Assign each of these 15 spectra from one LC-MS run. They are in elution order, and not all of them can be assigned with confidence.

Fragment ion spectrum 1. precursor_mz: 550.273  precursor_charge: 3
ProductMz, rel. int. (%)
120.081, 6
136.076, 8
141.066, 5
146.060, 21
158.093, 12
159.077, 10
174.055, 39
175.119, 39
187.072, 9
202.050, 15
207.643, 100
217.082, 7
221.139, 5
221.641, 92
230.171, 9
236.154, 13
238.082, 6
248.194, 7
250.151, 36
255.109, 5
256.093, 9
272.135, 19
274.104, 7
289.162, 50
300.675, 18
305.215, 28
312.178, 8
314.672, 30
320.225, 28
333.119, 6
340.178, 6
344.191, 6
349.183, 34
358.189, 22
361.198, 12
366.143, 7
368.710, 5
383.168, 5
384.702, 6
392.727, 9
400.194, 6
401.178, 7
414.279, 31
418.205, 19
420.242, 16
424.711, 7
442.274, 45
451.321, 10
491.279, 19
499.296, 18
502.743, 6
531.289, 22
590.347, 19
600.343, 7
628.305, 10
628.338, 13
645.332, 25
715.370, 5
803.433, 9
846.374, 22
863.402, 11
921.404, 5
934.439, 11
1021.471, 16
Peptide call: (tmtpro)-ETNEQDEGVAPR
Confidence: 55%
Competing matches: none close
Annotated peaks: y4^2 = 221.641 | y4 = 442.274 | y1 = 175.119 | y5^2 = 250.151 | y6^2 = 314.672 | cleaved tag = 305.215 | y5 = 499.296 | b6 = 1021.471 | y6 = 628.338 | y1-NH3 = 158.093

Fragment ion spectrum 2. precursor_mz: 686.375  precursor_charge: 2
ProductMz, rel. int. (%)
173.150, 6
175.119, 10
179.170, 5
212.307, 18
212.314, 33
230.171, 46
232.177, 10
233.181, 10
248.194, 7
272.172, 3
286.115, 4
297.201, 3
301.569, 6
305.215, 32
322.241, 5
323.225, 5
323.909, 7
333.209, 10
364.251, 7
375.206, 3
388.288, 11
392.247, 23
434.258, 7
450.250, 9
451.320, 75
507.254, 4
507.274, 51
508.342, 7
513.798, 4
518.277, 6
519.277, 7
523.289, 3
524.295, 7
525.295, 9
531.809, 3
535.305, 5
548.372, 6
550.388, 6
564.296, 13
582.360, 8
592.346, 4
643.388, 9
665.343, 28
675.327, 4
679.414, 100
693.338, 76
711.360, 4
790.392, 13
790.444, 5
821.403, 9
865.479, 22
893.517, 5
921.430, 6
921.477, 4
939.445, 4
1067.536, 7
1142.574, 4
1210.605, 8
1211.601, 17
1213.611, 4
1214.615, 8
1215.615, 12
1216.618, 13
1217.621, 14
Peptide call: (tmtpro)-SDGEPMK(tmtpro)
Confidence: 85%
Competing matches: none close
PTMs: a TMTpro tag on the N-terminus and a TMTpro tag on K7 | Backbone bonds with an ion: 6 of 6 | Stretches of unproven order: none
Annotated peaks: y3 = 679.414 | b4 = 693.338 | y1 = 451.320 | b2 = 507.274 | cleaved tag = 305.215 | a4 = 665.343 | b1 = 392.247 | y5 = 865.479 | b5 = 790.392 | b3 = 564.296 | y2 = 582.360 | a1 = 364.251 | b6 = 921.430 | y4-H2O = 790.444 | b4-H2O = 675.327

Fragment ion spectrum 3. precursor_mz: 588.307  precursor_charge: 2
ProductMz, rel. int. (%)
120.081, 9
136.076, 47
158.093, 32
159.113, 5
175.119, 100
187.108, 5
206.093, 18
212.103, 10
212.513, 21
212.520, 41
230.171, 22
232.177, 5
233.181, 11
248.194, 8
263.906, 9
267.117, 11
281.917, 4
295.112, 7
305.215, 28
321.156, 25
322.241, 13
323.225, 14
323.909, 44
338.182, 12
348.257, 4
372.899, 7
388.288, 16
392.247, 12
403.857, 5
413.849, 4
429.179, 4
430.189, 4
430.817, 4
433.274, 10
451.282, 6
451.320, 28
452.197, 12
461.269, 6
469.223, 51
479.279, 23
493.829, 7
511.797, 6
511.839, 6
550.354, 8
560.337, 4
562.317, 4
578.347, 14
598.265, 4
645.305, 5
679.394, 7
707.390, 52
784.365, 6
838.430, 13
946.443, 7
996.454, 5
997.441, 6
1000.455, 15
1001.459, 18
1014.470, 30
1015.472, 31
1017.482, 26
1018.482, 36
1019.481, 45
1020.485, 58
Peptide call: (tmtpro)-SSVEMYR
Confidence: 99%
Competing matches: none close
PTMs: a TMTpro tag on the N-terminus | Backbone bonds with an ion: 6 of 6 | Stretches of unproven order: none
Annotated peaks: y1 = 175.119 | b4 = 707.390 | y3 = 469.223 | Y immonium = 136.076 | y1-NH3 = 158.093 | cleaved tag = 305.215 | y2-NH3 = 321.156 | b2 = 479.279 | b3 = 578.347 | b5 = 838.430 | b1 = 392.247 | y3-NH3 = 452.197 | y2 = 338.182 | a3 = 550.354 | a4 = 679.394 | y6 = 784.365 | b2-H2O = 461.269 | a2 = 451.282 | b3-H2O = 560.337 | y4 = 598.265

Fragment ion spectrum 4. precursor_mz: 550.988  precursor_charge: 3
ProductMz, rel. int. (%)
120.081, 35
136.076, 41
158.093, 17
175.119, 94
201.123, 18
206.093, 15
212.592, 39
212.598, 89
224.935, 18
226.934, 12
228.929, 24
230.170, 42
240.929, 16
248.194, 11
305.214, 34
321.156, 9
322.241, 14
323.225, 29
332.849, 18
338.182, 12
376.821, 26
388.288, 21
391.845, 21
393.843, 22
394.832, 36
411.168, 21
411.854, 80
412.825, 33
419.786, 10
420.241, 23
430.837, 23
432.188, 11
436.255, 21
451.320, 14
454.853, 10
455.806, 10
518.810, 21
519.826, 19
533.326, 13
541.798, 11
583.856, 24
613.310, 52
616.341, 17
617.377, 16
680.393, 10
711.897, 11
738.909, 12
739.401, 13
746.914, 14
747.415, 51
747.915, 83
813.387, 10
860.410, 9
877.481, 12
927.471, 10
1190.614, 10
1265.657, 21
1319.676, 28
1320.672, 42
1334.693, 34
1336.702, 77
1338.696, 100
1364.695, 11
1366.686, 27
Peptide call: (tmtpro)-TK(tmtpro)AEQFYR
Confidence: 80%
Competing matches: none close
Annotated peaks: y1 = 175.119 | y4 = 613.310 | Y immonium = 136.076 | F immonium = 120.081 | cleaved tag = 305.214 | b5^2 = 583.856 | b4^2 = 519.826 | y1-NH3 = 158.093 | y2 = 338.182 | b2^2 = 419.786 | y6 = 813.387 | y2-NH3 = 321.156

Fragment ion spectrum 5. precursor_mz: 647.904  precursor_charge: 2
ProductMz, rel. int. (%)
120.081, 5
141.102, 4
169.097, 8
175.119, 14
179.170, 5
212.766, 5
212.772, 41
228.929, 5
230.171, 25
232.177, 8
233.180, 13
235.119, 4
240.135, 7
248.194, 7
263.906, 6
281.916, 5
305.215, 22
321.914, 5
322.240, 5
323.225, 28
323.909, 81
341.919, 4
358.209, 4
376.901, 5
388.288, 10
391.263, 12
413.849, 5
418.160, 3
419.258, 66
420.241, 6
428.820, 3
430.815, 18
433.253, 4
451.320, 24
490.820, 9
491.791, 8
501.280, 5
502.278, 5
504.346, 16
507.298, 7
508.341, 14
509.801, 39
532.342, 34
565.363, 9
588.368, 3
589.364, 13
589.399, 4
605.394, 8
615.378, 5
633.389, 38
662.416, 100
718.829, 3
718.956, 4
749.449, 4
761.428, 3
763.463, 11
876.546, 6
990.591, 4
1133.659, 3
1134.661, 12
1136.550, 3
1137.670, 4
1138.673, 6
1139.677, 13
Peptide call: (tmtpro)-NLTPGGK(tmtpro)
Confidence: 99%
Competing matches: none close
PTMs: a TMTpro tag on the N-terminus and a TMTpro tag on K7 | Backbone bonds with an ion: 6 of 6 | Stretches of unproven order: none
Annotated peaks: y4 = 662.416 | b1 = 419.258 | b3 = 633.389 | b2 = 532.342 | y1 = 451.320 | cleaved tag = 305.215 | a2 = 504.346 | y2 = 508.341 | a1 = 391.263 | y5 = 763.463 | y3 = 565.363 | a3 = 605.394 | y6 = 876.546 | b3-H2O = 615.378

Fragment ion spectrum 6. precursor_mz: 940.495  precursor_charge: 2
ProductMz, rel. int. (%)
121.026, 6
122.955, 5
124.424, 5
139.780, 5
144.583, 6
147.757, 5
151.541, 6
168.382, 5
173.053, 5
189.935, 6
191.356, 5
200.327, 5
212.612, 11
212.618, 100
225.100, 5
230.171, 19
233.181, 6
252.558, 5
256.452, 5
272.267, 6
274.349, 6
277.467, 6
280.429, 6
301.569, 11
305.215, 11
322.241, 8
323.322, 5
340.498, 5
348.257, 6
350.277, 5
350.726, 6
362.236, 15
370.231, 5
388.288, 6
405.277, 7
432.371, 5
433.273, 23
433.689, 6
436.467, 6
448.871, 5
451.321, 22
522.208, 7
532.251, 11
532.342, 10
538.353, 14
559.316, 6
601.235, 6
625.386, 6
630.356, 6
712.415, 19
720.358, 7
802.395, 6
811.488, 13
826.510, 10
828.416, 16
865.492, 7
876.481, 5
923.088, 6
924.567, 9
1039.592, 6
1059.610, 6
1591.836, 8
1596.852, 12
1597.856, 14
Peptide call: (tmtpro)-GM(ox)GGAM(ox)DLVSSSK(tmtpro)
Confidence: 99%
Competing matches: none close
PTMs: a TMTpro tag on the N-terminus, oxidation on M2, oxidation on M6 and a TMTpro tag on K13 | Backbone bonds with an ion: 8 of 12 | Stretches of unproven order: M2-M6
Annotated peaks: y1 = 451.321 | y4 = 712.415 | b1 = 362.236 | y2 = 538.353 | y5 = 811.488 | cleaved tag = 305.215 | y6 = 924.567 | b5-CH4SO = 630.356 | y3 = 625.386 | y7 = 1039.592 | b4-CH4SO = 559.316

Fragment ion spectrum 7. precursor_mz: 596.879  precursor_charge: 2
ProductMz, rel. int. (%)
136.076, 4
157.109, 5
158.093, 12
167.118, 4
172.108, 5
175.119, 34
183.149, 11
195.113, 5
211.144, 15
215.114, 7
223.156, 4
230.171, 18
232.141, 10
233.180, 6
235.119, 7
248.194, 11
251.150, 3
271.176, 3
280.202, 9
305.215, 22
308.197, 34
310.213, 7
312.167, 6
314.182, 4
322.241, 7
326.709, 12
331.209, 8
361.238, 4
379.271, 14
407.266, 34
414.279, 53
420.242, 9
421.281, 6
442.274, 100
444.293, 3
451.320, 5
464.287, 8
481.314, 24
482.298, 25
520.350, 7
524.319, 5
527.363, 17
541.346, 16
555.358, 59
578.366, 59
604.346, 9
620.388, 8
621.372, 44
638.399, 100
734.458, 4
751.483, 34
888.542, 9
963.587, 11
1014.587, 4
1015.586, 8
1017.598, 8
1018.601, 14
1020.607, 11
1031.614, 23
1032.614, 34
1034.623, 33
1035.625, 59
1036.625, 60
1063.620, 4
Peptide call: (tmtpro)-HLPPLVGR
Confidence: 99%
Competing matches: none close
PTMs: a TMTpro tag on the N-terminus | Backbone bonds with an ion: 7 of 7 | Stretches of unproven order: none
Annotated peaks: b1 = 442.274 | y6 = 638.399 | b2 = 555.358 | a1 = 414.279 | y6-NH3 = 621.372 | y7 = 751.483 | int PPLV = 407.266 | int LPP = 308.197 | y1 = 175.119 | b6^2 = 481.314 | cleaved tag = 305.215 | a2 = 527.363 | y5 = 541.346 | int LP = 211.144 | y1-NH3 = 158.093 | int LP-CO = 183.149 | y2 = 232.141 | int PPLVG = 464.287 | y3 = 331.209 | y2-NH3 = 215.114 | int PLV = 310.213 | int LPPL = 421.281 | y1-H2O = 157.109 | y5-NH3 = 524.319 | int PP = 195.113 | int PP-CO = 167.118 | y3-NH3 = 314.182 | y7-NH3 = 734.458 | y5^2 = 271.176 | y4 = 444.293

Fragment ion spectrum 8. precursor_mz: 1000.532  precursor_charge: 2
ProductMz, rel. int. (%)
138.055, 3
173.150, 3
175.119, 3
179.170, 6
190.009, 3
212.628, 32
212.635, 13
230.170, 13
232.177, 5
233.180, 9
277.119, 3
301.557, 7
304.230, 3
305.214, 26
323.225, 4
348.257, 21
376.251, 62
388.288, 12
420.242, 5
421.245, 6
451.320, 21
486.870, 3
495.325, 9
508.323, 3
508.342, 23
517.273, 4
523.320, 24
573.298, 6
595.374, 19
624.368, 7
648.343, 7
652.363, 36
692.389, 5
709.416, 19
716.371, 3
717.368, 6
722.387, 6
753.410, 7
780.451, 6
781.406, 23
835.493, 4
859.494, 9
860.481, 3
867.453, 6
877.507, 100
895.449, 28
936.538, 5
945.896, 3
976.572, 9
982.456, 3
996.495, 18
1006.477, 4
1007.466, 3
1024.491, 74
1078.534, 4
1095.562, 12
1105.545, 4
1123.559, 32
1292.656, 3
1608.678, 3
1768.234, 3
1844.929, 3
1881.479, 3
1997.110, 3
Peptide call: (tmtpro)-AFEENEVPANSGK(tmtpro)
Confidence: 99%
Competing matches: none close
PTMs: a TMTpro tag on the N-terminus and a TMTpro tag on K13 | Backbone bonds with an ion: 12 of 12 | Stretches of unproven order: none
Annotated peaks: y6 = 877.507 | b6 = 1024.491 | b1 = 376.251 | b3 = 652.363 | b7 = 1123.559 | b5 = 895.449 | cleaved tag = 305.214 | b2 = 523.320 | b4 = 781.406 | y2 = 508.342 | y1 = 451.320 | a1 = 348.257 | y3 = 595.374 | y4 = 709.416 | a6 = 996.495 | a7 = 1095.562 | a2 = 495.325 | y7 = 976.572 | y6-H2O = 859.494 | a3 = 624.368 | a4 = 753.410 | y5 = 780.451 | a5 = 867.453 | y4-NH3 = 692.389 | b6-H2O = 1006.477 | b7-H2O = 1105.545 | int FE = 277.119 | y6-NH3 = 860.481 | b6-NH3 = 1007.466

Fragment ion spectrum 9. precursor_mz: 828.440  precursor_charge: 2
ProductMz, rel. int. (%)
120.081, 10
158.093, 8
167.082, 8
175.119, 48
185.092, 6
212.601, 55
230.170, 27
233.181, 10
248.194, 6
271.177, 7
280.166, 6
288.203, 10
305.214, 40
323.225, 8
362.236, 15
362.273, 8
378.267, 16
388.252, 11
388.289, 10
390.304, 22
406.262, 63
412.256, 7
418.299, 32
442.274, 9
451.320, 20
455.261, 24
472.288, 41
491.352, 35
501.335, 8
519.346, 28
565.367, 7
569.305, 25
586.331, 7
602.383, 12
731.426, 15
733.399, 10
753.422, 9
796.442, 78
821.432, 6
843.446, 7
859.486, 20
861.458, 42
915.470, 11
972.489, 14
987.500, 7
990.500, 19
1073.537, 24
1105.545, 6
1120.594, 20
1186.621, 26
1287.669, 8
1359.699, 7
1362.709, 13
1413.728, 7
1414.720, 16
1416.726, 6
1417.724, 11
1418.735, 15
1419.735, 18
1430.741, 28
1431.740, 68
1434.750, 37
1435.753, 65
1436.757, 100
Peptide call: (tmtpro)-TIM(ox)EQFNPSLR
Confidence: 99%
Competing matches: none close
PTMs: a TMTpro tag on the N-terminus and oxidation on M3 | Backbone bonds with an ion: 9 of 10 | Stretches of unproven order: P8-S9
Annotated peaks: parent-CH4SO^2 = 796.442 | b1 = 406.262 | y1 = 175.119 | y7 = 861.458 | y4 = 472.288 | cleaved tag = 305.214 | a2 = 491.352 | b2 = 519.346 | y10-CH4SO = 1186.621 | y5-NH3 = 569.305 | y9-CH4SO = 1073.537 | y4-NH3 = 455.261 | b7-CH4SO = 1120.594 | b5-CH4SO = 859.486 | y8 = 990.500 | a1 = 378.267 | b4-CH4SO = 731.426 | y8-H2O = 972.489 | b3-CH4SO = 602.383 | F immonium = 120.081 | y2 = 288.203 | y6 = 733.399 | y1-NH3 = 158.093 | b2-H2O = 501.335 | y7-H2O = 843.446 | y2-NH3 = 271.177 | y5 = 586.331

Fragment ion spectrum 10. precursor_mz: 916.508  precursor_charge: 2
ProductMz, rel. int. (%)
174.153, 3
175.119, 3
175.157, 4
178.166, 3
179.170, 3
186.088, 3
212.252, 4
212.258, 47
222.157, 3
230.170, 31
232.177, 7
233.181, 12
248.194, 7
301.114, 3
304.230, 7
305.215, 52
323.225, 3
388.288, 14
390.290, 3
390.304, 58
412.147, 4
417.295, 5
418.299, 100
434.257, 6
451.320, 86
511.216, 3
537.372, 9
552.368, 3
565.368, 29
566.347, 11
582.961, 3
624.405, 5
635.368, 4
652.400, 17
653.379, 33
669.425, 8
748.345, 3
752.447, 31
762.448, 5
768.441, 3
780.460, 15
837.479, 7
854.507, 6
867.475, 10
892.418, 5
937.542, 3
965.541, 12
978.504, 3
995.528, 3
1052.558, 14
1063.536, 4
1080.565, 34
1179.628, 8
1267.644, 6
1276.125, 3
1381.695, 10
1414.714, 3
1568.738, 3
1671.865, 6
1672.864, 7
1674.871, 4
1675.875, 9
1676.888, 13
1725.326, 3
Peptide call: (tmtpro)-LFSQGQDVSDK(tmtpro)
Confidence: 99%
Competing matches: none close
PTMs: a TMTpro tag on the N-terminus and a TMTpro tag on K11 | Backbone bonds with an ion: 10 of 10 | Stretches of unproven order: none
Annotated peaks: b1 = 418.299 | y1 = 451.320 | a1 = 390.304 | cleaved tag = 305.215 | b7 = 1080.565 | y3 = 653.379 | y4 = 752.447 | b2 = 565.368 | b3 = 652.400 | b4 = 780.460 | y7 = 1052.558 | b6 = 965.541 | y2 = 566.347 | y5 = 867.475 | b10 = 1381.695 | a2 = 537.372 | b8 = 1179.628 | b5 = 837.479 | y9 = 1267.644 | b4-H2O = 762.448 | a3 = 624.405 | b7-NH3 = 1063.536 | y3-H2O = 635.368 | y6 = 995.528 | int GQD = 301.114 | a6 = 937.542 | y10 = 1414.714 | y6-NH3 = 978.504 | int QG = 186.088

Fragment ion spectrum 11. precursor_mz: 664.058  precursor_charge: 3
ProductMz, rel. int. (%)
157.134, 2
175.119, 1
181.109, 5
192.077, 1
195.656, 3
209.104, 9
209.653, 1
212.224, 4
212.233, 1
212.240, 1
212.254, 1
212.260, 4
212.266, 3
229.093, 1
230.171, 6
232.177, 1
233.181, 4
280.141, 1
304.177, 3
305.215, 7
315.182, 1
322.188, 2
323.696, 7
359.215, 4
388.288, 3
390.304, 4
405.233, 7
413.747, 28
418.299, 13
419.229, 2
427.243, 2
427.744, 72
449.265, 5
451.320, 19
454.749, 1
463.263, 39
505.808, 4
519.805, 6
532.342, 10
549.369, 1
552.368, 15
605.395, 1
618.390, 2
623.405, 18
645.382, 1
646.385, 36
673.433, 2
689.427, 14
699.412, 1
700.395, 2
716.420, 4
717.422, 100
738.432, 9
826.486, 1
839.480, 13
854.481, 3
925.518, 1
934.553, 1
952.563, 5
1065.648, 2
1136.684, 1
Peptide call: (tmtpro)-AEPPRPLAHLC(cam)RLR
Confidence: 90%
Competing matches: none close
PTMs: a TMTpro tag on the N-terminus and carbamidomethylation on C11 | Backbone bonds with an ion: 6 of 13 | Stretches of unproven order: A1-P4, R5-P6, L10-L13
Annotated peaks: y5 = 717.422 | y6^2 = 427.744 | y7^2 = 463.263 | y10^2 = 646.385 | int AH = 209.104 | cleaved tag = 305.215 | y8^2 = 519.805 | b6 = 952.563 | int AH-CO = 181.109 | y5^2 = 359.215 | y6 = 854.481 | b7 = 1065.648 | y5-NH3 = 700.395 | y6-NH3^2 = 419.229 | int LAH = 322.188 | y7 = 925.518 | y1 = 175.119 | y7-NH3^2 = 454.749 | b8 = 1136.684 | b6-H2O = 934.553

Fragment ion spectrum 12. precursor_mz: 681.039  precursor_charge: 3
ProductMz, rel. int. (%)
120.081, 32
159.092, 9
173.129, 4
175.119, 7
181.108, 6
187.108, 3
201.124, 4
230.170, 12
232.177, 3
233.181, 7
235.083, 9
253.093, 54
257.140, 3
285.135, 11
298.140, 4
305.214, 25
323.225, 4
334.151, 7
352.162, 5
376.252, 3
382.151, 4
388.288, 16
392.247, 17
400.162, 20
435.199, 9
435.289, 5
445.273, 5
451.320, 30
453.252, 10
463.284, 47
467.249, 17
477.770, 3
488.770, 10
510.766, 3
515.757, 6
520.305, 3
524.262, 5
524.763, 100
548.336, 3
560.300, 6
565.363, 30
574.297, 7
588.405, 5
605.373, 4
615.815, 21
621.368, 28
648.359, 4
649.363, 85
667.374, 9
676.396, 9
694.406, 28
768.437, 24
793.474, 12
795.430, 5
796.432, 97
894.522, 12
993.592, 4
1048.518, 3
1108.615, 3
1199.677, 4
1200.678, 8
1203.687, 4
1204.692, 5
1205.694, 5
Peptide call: (tmtpro)-SAWFHDVTVENK(tmtpro)
Confidence: 99%
Competing matches: none close
PTMs: a TMTpro tag on the N-terminus and a TMTpro tag on K12 | Backbone bonds with an ion: 11 of 11 | Stretches of unproven order: none
Annotated peaks: b6^2 = 524.763 | b4 = 796.432 | b3 = 649.363 | int HD = 253.093 | b2 = 463.284 | F immonium = 120.081 | y1 = 451.320 | y2 = 565.363 | a3 = 621.368 | y3 = 694.406 | cleaved tag = 305.214 | a4 = 768.437 | b8-H2O^2 = 615.815 | int FHD = 400.162 | b1 = 392.247 | b5^2 = 467.249 | y4 = 793.474 | y5 = 894.522 | int FH = 285.135 | y3-H2O = 676.396 | W immonium = 159.092 | b7^2 = 574.297 | b6-H2O^2 = 515.757 | b2-H2O = 445.273 | a2 = 435.289 | int HDV = 352.162 | int VT-CO = 173.129 | int VT = 201.124 | y6 = 993.592 | y7 = 1108.615 | b6 = 1048.518 | int FH-CO = 257.140 | y2-NH3 = 548.336

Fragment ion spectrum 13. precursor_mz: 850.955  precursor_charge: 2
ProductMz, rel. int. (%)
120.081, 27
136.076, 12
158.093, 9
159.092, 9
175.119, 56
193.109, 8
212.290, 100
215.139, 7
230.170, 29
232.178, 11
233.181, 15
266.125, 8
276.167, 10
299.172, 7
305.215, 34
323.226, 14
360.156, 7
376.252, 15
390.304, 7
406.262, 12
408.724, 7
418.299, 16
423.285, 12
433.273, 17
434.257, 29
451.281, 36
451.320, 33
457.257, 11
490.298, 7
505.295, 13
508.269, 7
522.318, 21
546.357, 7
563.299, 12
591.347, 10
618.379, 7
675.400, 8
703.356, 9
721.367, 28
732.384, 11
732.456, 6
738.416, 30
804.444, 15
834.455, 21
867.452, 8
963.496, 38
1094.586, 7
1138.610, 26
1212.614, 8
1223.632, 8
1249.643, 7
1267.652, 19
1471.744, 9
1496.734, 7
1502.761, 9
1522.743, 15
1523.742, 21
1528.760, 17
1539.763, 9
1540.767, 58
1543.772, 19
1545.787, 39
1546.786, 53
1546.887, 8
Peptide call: (tmtpro)-EEGTLEFTLTTR
Confidence: 99%
Competing matches: none close
PTMs: a TMTpro tag on the N-terminus | Backbone bonds with an ion: 9 of 11 | Stretches of unproven order: G3-T4, L9-T10
Annotated peaks: y1 = 175.119 | b6 = 963.496 | cleaved tag = 305.215 | y6 = 738.416 | b1 = 434.257 | b4 = 721.367 | F immonium = 120.081 | y10 = 1138.610 | b5 = 834.455 | y11 = 1267.652 | a1 = 406.262 | b2 = 563.299 | y2 = 276.167 | y5 = 591.347 | y1-NH3 = 158.093 | b4-H2O = 703.356 | y7 = 867.452 | y4 = 490.298 | y11-H2O = 1249.643

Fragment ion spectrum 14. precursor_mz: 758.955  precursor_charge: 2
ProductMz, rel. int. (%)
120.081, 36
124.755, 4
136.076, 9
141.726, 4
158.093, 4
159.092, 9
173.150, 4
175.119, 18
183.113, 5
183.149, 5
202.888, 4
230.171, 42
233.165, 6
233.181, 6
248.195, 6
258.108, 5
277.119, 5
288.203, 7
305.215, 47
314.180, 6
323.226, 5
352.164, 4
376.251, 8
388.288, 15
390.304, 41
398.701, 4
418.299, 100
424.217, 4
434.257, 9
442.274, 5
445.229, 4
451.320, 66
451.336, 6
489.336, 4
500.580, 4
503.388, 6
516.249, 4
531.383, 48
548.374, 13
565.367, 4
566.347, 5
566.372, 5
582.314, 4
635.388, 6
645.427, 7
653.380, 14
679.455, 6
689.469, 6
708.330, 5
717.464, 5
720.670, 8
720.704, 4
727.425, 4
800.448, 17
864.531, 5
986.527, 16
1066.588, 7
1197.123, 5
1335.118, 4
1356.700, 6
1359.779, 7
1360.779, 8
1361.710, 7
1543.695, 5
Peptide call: (tmtpro)-LIWFSDK(tmtpro)
Confidence: 85%
Competing matches: none close
PTMs: a TMTpro tag on the N-terminus and a TMTpro tag on K7 | Backbone bonds with an ion: 6 of 6 | Stretches of unproven order: none
Annotated peaks: b1 = 418.299 | y1 = 451.320 | b2 = 531.383 | cleaved tag = 305.215 | a1 = 390.304 | F immonium = 120.081 | y4 = 800.448 | y5 = 986.527 | y3 = 653.380 | W immonium = 159.092 | b6 = 1066.588 | a2 = 503.388 | a3 = 689.469 | y2 = 566.347 | b4 = 864.531 | b3 = 717.464

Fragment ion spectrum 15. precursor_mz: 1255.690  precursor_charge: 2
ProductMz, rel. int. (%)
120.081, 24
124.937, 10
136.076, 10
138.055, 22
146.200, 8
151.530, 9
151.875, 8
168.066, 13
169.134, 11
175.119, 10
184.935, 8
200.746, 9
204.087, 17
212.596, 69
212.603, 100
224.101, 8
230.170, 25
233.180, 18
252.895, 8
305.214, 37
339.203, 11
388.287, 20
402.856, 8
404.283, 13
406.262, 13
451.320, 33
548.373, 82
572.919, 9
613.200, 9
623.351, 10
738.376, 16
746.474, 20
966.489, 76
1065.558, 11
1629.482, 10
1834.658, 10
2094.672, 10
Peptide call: (tmtpro)-TNMSLDVPLQVDFPTPK(tmtpro)
Confidence: 85%
Competing matches: none close
PTMs: a TMTpro tag on the N-terminus and a TMTpro tag on K17 | Backbone bonds with an ion: 7 of 16 | Stretches of unproven order: N2-S4, L5-D6, P8-F13, P14-T15
Annotated peaks: y2 = 548.373 | b6 = 966.489 | cleaved tag = 305.214 | y1 = 451.320 | F immonium = 120.081 | y4 = 746.474 | b4 = 738.376 | b1 = 406.262 | b7 = 1065.558 | int PLQ = 339.203 | a3 = 623.351

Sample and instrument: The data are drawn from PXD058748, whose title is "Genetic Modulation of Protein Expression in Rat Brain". Material from Rattus norvegicus was analysed. Conditions of this sample: material: whole brain. For digestion, trypsin was used. Spectra from Orbitrap Fusion, fragmentation method HCD.